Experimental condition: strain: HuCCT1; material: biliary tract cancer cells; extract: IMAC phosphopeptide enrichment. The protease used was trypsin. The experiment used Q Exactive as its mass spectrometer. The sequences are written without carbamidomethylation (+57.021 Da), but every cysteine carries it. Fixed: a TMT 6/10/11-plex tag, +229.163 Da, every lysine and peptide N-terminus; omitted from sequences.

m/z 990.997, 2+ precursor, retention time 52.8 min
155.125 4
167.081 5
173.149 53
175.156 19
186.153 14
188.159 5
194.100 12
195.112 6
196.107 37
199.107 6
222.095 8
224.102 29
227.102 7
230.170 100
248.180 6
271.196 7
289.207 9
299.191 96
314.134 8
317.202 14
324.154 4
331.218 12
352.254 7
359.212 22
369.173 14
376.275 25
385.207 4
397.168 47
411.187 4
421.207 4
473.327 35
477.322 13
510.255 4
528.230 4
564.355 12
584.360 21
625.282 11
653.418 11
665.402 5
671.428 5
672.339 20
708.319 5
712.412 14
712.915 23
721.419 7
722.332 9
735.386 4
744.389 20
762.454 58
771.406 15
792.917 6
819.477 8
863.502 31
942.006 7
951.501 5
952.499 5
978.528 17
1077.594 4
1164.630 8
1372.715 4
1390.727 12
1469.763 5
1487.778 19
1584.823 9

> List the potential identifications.
- S(+79.97)PPPESVDTPTSTK: very strong, 99%

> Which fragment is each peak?
mz,ion
376.28,y1
477.32,y2
564.36,y3
665.40,y4
762.45,y5
863.50,y6
978.53,y7
1077.59,y8
1164.63,y9
1390.73,y11
1487.78,y12
744.39,y12^2+
1584.82,y13
792.92,y13^2+
397.17,b1
1372.72,y11-18
1469.76,y12-18
735.39,y12-18^2+
369.17,a1
942.01,parent-98^2+
314.13,PES internal
324.15,PPE internal
411.19,PPES internal
421.21,PPPE internal
510.26,PPESV internal
528.23,PESVD internal
625.28,PPESVD internal
230.17,cleaved tag

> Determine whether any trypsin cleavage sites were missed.
Zero missed sites.

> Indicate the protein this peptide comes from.
Proliferation marker protein Ki-67 (MKI67, P46013), residues 1131 to 1144.

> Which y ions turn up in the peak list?
y1, y2, y3, y4, y5, y6, y7, y8, y9, y11, y12 and y13.

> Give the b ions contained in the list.
b1.